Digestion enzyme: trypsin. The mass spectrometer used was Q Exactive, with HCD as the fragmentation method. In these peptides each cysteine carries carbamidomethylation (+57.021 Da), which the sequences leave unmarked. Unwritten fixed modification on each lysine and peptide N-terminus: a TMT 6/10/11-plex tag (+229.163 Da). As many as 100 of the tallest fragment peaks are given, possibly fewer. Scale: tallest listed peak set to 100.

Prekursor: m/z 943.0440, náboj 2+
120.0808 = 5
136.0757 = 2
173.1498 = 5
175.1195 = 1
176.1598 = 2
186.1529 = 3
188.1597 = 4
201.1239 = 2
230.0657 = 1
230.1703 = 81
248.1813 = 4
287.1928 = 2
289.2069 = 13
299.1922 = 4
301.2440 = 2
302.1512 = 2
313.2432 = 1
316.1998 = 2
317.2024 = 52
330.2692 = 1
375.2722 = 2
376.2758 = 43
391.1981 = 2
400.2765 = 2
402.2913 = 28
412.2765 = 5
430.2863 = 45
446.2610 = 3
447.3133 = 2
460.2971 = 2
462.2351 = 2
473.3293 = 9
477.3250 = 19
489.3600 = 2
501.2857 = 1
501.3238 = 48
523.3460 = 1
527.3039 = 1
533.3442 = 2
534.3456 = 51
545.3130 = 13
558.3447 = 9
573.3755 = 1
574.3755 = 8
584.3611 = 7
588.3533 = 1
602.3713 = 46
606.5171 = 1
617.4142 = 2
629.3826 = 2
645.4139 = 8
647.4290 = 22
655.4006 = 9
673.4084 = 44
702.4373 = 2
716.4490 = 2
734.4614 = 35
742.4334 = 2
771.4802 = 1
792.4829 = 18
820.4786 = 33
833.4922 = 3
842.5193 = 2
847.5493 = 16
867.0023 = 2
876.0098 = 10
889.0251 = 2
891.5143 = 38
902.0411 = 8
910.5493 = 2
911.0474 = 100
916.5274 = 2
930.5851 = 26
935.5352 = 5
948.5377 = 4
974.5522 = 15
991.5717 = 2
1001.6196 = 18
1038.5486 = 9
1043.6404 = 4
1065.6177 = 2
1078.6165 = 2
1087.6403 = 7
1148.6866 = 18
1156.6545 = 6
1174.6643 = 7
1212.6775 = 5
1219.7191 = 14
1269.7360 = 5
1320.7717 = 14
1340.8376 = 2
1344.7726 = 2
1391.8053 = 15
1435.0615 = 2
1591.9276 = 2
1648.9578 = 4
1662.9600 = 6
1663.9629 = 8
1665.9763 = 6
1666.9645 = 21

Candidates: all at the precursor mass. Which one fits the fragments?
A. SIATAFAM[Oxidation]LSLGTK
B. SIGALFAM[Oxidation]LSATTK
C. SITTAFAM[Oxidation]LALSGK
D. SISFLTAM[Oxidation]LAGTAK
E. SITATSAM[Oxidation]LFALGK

SIATAFAM[Oxidation]LSLGTK, labeled A. Count of matched b and y ions: 16 for A, 5 for B, 3 for C, 4 for D and 5 for E.

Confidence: very strong
Peak assignments:
376.2758  y1
477.3250  y2
534.3456  y3
647.4290  y4
734.4614  y5
847.5493  y6
1065.6177  y8
1212.6775  y9
317.2024  b1
430.2863  b2
501.3238  b3
602.3713  b4
673.4084  b5
820.4786  b6
891.5143  b7
1038.5486  b8
460.2971  y2-17
716.4490  y5-18
930.5851  y7-64
1001.6196  y8-64
1148.6866  y9-64
1219.7191  y10-64
1320.7717  y11-64
1391.8053  y12-64
412.2765  b2-18
584.3611  b4-18
655.4006  b5-18
974.5522  b8-64
1087.6403  b9-64
1174.6643  b10-64
1344.7726  b12-64
289.2069  a1
402.2913  a2
473.3293  a3
574.3755  a4
645.4139  a5
792.4829  a6
911.0474  parent-64^2
201.1239  internal-LS
391.1981  internal-ATAF
120.0808  F immonium
230.1703  whole tag